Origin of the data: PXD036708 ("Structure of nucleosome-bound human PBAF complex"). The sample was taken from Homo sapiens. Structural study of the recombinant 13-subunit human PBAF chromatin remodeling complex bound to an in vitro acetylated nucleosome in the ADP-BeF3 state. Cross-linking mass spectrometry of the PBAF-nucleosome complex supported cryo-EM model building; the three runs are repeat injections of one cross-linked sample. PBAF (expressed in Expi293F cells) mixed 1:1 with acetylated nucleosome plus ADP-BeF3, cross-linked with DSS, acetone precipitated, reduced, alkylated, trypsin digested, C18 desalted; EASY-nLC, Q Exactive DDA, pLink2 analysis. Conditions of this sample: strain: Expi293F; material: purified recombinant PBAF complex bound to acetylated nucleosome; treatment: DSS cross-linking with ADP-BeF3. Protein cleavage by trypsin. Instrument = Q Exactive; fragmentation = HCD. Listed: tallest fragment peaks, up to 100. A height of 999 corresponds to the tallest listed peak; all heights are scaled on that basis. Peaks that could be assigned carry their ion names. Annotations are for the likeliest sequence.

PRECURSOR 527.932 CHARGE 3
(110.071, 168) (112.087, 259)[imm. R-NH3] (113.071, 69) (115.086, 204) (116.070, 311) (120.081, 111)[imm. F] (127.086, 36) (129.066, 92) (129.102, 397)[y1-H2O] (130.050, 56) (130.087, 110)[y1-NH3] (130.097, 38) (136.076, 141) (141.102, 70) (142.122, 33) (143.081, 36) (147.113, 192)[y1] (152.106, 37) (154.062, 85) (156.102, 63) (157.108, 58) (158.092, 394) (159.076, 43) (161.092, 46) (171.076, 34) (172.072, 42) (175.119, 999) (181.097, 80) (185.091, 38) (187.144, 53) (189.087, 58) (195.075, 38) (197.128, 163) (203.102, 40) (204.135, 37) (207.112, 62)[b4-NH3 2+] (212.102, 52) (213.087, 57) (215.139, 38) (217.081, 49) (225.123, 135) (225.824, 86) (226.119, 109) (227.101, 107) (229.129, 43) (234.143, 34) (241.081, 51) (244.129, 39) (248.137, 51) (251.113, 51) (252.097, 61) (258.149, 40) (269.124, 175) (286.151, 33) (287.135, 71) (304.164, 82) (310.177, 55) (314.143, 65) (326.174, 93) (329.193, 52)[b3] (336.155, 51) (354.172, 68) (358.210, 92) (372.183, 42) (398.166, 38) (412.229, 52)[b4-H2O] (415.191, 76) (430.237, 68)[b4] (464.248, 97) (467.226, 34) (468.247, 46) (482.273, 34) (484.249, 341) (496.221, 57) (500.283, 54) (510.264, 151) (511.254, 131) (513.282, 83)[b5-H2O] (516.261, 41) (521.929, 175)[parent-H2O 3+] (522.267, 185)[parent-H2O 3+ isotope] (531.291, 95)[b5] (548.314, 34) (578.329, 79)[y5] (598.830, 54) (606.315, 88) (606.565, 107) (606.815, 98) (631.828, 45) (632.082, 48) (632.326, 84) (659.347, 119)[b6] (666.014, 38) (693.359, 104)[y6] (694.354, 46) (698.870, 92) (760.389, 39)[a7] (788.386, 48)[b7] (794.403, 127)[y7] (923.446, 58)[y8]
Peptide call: RTATTQETDGFQVK 99%
Modifications: none
Theoretical neutral mass: 1580.7794 Da
Explained intensity: 25%
Backbone bonds with an ion: 8 of 13
Species: Homo sapiens
Cleavage: one end was not made by the enzyme
Order taken from the database: R1-A3, G10-V13